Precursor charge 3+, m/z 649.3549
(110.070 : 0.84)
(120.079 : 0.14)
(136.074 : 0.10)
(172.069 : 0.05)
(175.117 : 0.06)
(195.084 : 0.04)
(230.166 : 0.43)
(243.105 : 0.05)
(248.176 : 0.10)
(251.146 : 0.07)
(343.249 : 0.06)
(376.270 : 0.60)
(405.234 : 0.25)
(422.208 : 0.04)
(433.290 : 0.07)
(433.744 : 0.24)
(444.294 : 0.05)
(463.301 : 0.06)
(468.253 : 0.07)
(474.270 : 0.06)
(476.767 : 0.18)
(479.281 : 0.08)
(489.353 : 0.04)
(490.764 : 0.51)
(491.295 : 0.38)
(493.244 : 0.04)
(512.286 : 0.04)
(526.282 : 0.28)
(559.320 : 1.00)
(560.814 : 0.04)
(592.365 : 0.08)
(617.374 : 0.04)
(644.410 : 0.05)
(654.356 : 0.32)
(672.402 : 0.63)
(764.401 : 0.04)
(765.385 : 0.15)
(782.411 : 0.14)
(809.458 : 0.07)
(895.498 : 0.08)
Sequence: [TMT6plex]-LTDIHGNALQYN[Deamidated]K[TMT6plex]
Estimated probability: 0.99
Modifications: a TMT 6/10/11-plex tag on the N-terminus, deamidation on N12 and a TMT 6/10/11-plex tag on K13 | Chemical formula: C81[13C]8H142N20[15N]2O26 | Theoretical neutral mass: 1945.0675 Da | Precursor error: -12.6 ppm | Share of listed intensity explained: 86% | Bonds covered: 12 of 12 | Protein match: 3'(2'),5'-bisphosphate nucleotidase 1 (Bpnt1, Q9Z0S1) | Protein's organism: Mus musculus
Fragment matches:
mz,ion
376.270,y1
491.295,y2
654.356,y3
782.411,y4
895.498,y5
343.249,b1
444.294,b2
559.320,b3
672.402,b4
809.458,b5
405.234,b5^2
433.744,b6^2
490.764,b7^2
526.282,b8^2
474.270,y2-NH3
764.401,y4-H2O
765.385,y4-NH3
644.410,a4
172.069,int. GN
195.084,int. HG
243.105,int. GNA
251.146,int. IH
422.208,int. IHGN
110.070,imm(H)
136.074,imm(Y)
230.166,tag ion

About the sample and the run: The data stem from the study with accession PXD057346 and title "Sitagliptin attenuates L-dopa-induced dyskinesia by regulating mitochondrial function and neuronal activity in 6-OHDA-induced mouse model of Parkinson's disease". The sample is from Mus musculus. Sample details: run type: fraction series; material: striatum; mixed conditions: vehicle + L-dopa and sitagliptin + L-dopa; fraction: fraction 01. The protease here was trypsin. Spectra from Orbitrap Exploris 240, fragmentation method HCD.